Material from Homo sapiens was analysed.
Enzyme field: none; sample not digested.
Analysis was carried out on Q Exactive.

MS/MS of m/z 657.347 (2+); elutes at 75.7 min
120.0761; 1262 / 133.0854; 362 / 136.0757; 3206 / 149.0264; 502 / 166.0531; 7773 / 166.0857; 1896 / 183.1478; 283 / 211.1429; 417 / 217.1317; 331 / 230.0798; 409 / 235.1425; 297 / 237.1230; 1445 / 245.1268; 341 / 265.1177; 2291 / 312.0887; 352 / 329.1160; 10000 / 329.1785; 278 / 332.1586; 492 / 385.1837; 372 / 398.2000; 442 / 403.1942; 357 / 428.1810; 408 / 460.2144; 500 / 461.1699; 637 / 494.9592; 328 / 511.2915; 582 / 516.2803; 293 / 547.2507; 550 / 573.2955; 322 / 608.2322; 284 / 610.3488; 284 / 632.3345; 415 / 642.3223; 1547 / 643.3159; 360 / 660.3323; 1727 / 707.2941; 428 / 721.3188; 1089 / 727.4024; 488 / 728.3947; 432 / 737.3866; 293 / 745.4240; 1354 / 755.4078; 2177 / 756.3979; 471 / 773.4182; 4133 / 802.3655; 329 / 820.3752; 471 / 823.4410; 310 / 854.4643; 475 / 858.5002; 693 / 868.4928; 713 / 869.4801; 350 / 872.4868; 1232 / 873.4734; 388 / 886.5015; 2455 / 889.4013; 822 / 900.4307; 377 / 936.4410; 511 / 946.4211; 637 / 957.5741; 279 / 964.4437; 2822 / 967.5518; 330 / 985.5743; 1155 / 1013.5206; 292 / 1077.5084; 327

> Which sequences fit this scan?
LPFSAGSLLVYM[+15.9949] (0.99)

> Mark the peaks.
136.0757 (immonium Y), 166.0531 (y1), 183.1478 (a2), 211.1429 (b2), 217.1317 (PF-CO internal), 245.1268 (PF internal), 265.1177 (y2-CH4SO), 329.1160 (y2), 329.1785 (AGSL internal), 332.1586 (PFS internal), 403.1942 (PFSA internal), 428.1810 (y3), 460.2144 (PFSAG internal), 516.2803 (b5), 547.2507 (PFSAGS internal), 573.2955 (b6), 632.3345 (a7), 642.3223 (b7-H2O), 660.3323 (b7), 745.4240 (a8), 755.4078 (b8-H2O), 773.4182 (b8), 858.5002 (a9), 868.4928 (b9-H2O), 886.5015 (b9), 957.5741 (a10), 967.5518 (b10-H2O), 985.5743 (b10)

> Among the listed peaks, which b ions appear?
b2, b5, b6, b7, b8, b9 and b10.